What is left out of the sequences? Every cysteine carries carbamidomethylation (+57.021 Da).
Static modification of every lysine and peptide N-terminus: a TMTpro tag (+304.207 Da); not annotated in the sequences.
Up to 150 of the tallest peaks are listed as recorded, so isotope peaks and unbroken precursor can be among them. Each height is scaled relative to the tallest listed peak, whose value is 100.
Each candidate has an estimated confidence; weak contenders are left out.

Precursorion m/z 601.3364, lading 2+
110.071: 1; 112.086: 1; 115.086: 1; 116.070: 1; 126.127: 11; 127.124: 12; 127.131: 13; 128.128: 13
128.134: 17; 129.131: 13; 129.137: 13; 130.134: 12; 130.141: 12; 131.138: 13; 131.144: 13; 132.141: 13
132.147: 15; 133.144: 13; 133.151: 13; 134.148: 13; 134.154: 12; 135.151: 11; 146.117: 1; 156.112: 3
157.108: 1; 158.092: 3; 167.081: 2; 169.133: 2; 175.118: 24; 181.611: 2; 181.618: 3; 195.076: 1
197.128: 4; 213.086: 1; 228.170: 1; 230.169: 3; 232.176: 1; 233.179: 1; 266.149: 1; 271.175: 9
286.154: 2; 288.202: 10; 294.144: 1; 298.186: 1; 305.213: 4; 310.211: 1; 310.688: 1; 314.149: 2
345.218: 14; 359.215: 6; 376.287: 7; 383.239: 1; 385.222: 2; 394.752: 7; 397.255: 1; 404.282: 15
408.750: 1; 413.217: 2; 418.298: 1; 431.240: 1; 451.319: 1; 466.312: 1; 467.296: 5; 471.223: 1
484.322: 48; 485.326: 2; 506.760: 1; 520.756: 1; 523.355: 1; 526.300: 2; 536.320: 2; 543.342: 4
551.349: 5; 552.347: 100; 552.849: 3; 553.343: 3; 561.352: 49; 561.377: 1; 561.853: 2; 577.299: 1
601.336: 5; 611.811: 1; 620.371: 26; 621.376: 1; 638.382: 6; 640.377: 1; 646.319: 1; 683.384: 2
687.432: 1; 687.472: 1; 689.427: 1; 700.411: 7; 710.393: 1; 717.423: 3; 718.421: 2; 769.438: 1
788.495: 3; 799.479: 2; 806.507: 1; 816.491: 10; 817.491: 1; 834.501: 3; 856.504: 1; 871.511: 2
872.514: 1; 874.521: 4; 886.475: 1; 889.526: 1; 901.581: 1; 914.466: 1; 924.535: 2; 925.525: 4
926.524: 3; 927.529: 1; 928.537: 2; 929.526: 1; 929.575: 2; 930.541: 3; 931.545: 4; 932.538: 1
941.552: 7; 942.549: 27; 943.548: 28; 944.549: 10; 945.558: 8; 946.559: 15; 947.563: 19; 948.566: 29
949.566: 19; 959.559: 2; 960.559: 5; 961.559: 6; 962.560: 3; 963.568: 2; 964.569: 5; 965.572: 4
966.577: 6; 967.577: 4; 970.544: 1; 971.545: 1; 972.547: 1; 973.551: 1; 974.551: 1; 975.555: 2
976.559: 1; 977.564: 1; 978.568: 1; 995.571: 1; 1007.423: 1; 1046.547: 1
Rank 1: VFS[+79.9663]PVIR
How sure: confident
Modified residues: phosphorylation on S3; Molecular formula: C47[13C]7H90N11[15N]2O15P; Monoisotopic mass: 1200.6593 Da; Intensity explained: 58%; Organism: Homo sapiens
Explained peaks:
112.086 → R-NH3 immonium
126.127 → tag reporter
127.124 → tag reporter
127.131 → tag reporter
128.128 → tag reporter
128.134 → tag reporter
129.131 → tag reporter
129.137 → tag reporter
130.134 → tag reporter
130.141 → tag reporter
131.138 → tag reporter
131.144 → tag reporter
132.141 → tag reporter
132.147 → tag reporter
133.144 → tag reporter
133.151 → tag reporter
134.148 → tag reporter
134.154 → tag reporter
135.151 → tag reporter
157.108 → y1-H2O
158.092 → y1-NH3
169.133 → internal PV-CO
175.118 → y1
197.128 → internal PV
271.175 → y2-NH3
288.202 → y2
305.213 → cleaved tag
310.211 → internal PVI
376.287 → a1
404.282 → b1
466.312 → y4-H2O
467.296 → y4-NH3
484.322 → y4
485.326 → y4 13C
523.355 → a2
551.349 → b2
552.347 → precursor-H3PO4^2+
552.849 → precursor-H3PO4^2+ 13C
553.343 → y5-H3PO4
601.336 → precursor^2+
620.371 → b3-H3PO4
621.376 → b3-H3PO4 13C
700.411 → y6-H3PO4
717.423 → b4-H3PO4
718.421 → b4-H3PO4 13C
816.491 → b5-H3PO4
817.491 → b5-H3PO4 13C
886.475 → a5
914.466 → b5
929.575 → b6-H3PO4

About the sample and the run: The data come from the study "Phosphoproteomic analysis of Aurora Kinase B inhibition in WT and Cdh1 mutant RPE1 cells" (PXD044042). Organism: Homo sapiens. Sample conditions: strain: RPE1; material: cells; tmt mix: wild type and Cdh1 mutant, barasertib and untreated. The proteins had been digested by trypsin. Acquisition: HCD on Orbitrap Eclipse.